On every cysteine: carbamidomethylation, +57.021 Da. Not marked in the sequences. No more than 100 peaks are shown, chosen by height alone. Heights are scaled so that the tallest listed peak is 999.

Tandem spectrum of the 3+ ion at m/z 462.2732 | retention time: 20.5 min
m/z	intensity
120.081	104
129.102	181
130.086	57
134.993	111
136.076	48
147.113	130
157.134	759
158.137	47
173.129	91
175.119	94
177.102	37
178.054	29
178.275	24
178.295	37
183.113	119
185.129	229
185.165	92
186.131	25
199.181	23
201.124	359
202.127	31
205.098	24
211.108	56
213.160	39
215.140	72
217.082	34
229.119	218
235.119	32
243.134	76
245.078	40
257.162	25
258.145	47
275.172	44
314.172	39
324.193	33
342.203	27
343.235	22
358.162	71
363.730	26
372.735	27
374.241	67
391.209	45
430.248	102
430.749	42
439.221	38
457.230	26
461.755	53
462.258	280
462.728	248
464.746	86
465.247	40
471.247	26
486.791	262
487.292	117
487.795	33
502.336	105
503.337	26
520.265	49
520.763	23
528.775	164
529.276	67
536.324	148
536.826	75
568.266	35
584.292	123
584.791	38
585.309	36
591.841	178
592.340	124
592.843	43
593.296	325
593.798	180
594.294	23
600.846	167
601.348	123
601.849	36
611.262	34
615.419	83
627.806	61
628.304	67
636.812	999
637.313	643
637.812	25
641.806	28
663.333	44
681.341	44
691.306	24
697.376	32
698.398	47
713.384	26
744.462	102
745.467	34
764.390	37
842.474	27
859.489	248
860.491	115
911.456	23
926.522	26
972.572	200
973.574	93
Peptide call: ALEVLDEIKVQK (confidence 99%)
Mods: none
Chemical formula: C62H109N15O20
Precursor mass error: +0.3 ppm
Matched intensity: 43%
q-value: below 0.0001
Protein: T-complex protein 1 subunit zeta-2 (Cct6b, Q61390)
Residues: 130-141
Protein's organism: Mus musculus
Neutral mass: 1383.798 Da
Residues whose order the peaks leave open: A1-L2
Explained peaks:
129.102 y1-H2O
130.086 y1-NH3
147.113 y1
157.134 a2
158.137 a2 M+1
185.129 b2
186.131 b2 M+1
257.162 y2-H2O
258.145 y2-NH3
275.172 y2
314.172 b3
324.193 internal-LEV-H2O
342.203 internal-LEV
358.162 internal-LDE
363.730 y6-H2O^2+
372.735 y6^2+
374.241 y3
430.248 y7^2+
430.749 y7^2+ M+1
457.230 internal-EVLD
471.247 internal-LDEI
486.791 y8^2+
487.292 y8^2+ M+1
487.795 y8^2+ M+2
502.336 y4
503.337 y4 M+1
536.324 y9^2+
536.826 y9^2+ M+1
591.841 y10-H2O^2+
592.340 y10-H2O^2+ M+1
592.843 y10-H2O^2+ M+2
600.846 y10^2+
601.348 y10^2+ M+1
601.849 y10^2+ M+2
615.419 y5
744.462 y6
745.467 y6 M+1
859.489 y7
860.491 y7 M+1
972.572 y8
973.574 y8 M+1

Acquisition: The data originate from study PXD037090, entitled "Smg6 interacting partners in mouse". Species of origin: Mus musculus. Peptides were produced with trypsin as the protease. Acquisition: HCD on LTQ Orbitrap Elite.